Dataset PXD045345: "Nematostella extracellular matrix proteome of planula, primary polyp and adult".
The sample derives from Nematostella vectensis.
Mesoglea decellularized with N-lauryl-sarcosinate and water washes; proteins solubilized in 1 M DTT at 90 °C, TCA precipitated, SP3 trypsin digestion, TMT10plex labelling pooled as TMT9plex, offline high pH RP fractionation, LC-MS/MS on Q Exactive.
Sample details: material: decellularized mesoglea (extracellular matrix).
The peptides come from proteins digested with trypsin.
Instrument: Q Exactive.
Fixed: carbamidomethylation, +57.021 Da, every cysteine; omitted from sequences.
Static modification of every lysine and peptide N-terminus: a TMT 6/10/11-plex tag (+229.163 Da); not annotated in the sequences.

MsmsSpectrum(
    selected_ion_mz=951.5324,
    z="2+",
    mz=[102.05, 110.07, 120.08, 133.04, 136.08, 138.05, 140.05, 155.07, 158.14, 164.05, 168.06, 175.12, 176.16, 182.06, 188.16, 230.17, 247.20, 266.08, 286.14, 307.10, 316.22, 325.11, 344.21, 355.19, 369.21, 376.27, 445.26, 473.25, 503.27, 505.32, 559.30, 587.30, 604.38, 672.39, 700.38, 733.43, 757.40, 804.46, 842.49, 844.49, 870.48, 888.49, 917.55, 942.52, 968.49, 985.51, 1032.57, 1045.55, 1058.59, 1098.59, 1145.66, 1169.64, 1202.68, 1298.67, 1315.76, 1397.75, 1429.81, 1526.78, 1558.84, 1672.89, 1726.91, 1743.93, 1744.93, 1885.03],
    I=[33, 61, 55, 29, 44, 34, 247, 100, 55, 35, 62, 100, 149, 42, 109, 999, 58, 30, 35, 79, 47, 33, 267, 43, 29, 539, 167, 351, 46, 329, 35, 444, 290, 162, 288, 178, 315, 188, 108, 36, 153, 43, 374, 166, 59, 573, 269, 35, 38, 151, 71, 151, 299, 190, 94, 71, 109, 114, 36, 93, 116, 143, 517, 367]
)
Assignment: NENLGIDLAEVEK, probability 99%
Modifications: only the fixed ones | Theoretical neutral mass: 1901.0512 Da | Error: -0.5 ppm | Matched intensity: 73% | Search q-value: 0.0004 | From protein: Spectrin beta chain (NEMVEDRAFT_v1g165235, A7S1C0) | Organism: Nematostella vectensis
Ion assignments: {"imm. E": 102.05, "tag ion": 230.17, "int(GID)": 286.14, "a1": 316.22, "b1": 344.21, "y1": 376.27, "a2": 445.26, "b2": 473.25, "y2": 505.32, "a3": 559.30, "b3": 587.30, "y3": 604.38, "a4": 672.39, "b4": 700.38, "y4": 733.43, "b5": 757.40, "y5": 804.46, "a6": 842.49, "b6": 870.48, "y6": 917.55, "prec-H2O^2": 942.52, "b7-NH3": 968.49, "b7": 985.51, "y7": 1032.57, "b8": 1098.59, "y8": 1145.66, "b9": 1169.64, "y9": 1202.68, "b10": 1298.67, "y10": 1315.76, "b11": 1397.75, "y11": 1429.81, "b12": 1526.78, "y12": 1558.84}